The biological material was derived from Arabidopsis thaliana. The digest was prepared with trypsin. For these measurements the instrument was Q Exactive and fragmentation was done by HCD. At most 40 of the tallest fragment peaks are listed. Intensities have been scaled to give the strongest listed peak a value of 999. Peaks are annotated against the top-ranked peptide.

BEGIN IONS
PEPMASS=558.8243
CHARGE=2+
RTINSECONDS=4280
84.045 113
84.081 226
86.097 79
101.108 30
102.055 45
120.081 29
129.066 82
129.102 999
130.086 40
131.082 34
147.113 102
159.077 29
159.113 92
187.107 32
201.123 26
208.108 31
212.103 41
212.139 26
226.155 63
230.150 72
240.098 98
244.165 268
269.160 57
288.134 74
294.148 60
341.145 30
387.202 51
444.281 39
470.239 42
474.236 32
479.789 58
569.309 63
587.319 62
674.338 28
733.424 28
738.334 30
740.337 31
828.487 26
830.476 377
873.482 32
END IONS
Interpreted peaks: y1-H2O+ 129.102; y7+ 830.476; y2+ 244.165; Imm-K-NH3 84.081; y1+ 147.113; Imm-L/I 86.097; y2-H2O+ 226.155; PW(+3.99)VSL internal 587.319; y8++ 479.789; b3-H2O+ 269.160; PW(+3.99)V internal 387.202; y1-NH3+ 130.086; y4+ 444.281; a2+ 131.082; b8+ 873.482; PW(+3.99)VS internal 474.236; Imm-K 101.108; b2+ 159.077; y6+ 733.424
Peptide: GTKPW(+3.99)VSLPK (probable)
Modifications: oxidation to kynurenine on W5
Elemental formula: C52H85N13O14
Mass error: +0.1 ppm
Backbone bonds with an ion: 6 of 9
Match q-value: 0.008
Neutral mass: 1115.634 Da